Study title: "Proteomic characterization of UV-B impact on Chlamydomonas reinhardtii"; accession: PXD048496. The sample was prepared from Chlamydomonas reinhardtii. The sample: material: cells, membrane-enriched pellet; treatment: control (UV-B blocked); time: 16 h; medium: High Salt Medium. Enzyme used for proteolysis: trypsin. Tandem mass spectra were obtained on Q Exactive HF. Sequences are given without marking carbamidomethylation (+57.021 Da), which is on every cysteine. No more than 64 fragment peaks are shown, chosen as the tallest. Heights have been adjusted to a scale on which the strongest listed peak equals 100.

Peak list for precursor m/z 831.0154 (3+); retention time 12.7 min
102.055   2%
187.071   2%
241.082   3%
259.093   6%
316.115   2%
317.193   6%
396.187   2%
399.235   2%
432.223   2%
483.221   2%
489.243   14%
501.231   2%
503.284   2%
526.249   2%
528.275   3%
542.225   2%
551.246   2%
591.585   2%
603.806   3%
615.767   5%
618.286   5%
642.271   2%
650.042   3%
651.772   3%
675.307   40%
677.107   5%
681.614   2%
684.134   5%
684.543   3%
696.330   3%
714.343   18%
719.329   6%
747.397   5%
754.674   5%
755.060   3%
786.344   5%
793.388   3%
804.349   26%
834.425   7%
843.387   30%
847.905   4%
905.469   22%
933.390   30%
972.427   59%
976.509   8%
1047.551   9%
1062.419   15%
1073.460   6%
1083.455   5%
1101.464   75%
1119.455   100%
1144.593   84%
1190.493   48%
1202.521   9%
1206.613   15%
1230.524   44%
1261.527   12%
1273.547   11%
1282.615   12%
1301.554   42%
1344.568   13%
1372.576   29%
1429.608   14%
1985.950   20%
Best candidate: RLEEGEEEEEAAGEEEGEGDAAR, very strong
Chemical formula: C97H151N29O48 | Monoisotopic mass: 2490.0266 Da | Mass error: -0.9 ppm | Share of listed intensity explained: 72% | Bond coverage: 17 of 22 | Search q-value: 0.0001 | Residues the ladder does not order: R1-E3, G5-E6, A21-R23
What each peak is: y11 = 1119.455; b9 = 1101.464; b8 = 972.427; y12 = 1190.493; b10 = 1230.524; b11 = 1301.554; y7 = 675.307; b7 = 843.387; y9 = 933.390; b12 = 1372.576; y8 = 804.349; b6 = 714.343; y10 = 1062.419; y5 = 489.243; b13 = 1429.608; y13 = 1261.527; a11 = 1273.547; a10 = 1202.521; y3 = 317.193; internal-EE = 259.093; b10^2 = 615.767; b9-H2O = 1083.455; y8-H2O = 786.344; y6 = 618.286; internal-EE-H2O = 241.082; b6-H2O = 696.330; b4 = 528.275; b3 = 399.235; b11-H2O^2 = 642.271; y4 = 432.223; internal-EEG = 316.115; internal-EG = 187.071; b9^2 = 551.246; E immonium = 102.055; b9-H2O^2 = 542.225